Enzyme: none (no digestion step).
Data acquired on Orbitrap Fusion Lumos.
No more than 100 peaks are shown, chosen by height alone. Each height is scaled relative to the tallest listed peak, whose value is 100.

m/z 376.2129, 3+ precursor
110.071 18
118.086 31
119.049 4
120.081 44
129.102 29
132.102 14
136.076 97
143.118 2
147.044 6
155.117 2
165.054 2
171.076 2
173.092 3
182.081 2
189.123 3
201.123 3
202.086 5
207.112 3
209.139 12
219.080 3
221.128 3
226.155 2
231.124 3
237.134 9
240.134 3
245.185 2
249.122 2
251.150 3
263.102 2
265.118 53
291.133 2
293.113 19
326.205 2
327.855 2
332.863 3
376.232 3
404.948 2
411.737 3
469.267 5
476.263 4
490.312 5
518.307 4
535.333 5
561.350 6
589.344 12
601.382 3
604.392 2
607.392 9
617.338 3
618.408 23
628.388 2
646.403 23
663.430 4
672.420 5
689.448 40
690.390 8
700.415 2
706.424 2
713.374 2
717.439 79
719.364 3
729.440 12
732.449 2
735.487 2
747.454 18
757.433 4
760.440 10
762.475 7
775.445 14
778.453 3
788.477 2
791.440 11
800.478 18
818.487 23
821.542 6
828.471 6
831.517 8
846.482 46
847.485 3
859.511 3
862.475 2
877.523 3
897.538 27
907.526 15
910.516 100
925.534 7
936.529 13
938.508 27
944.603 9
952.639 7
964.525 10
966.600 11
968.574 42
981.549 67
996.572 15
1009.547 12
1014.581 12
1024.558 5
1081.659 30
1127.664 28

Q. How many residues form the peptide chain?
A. Number of residues: 9.

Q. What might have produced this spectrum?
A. {"YEKIRTFAV": "secure, 98%"}

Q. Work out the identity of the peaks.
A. 118.086: y1; 120.081: imm F; 136.076: imm Y; 189.123: y2; 265.118: a2; 293.113: b2; 476.263: int RTFA; 518.307: int IRTF; 690.390: b5; 706.424: y6; 791.440: b6; 910.516: a7; 938.508: b7; 981.549: a8; 1009.547: b8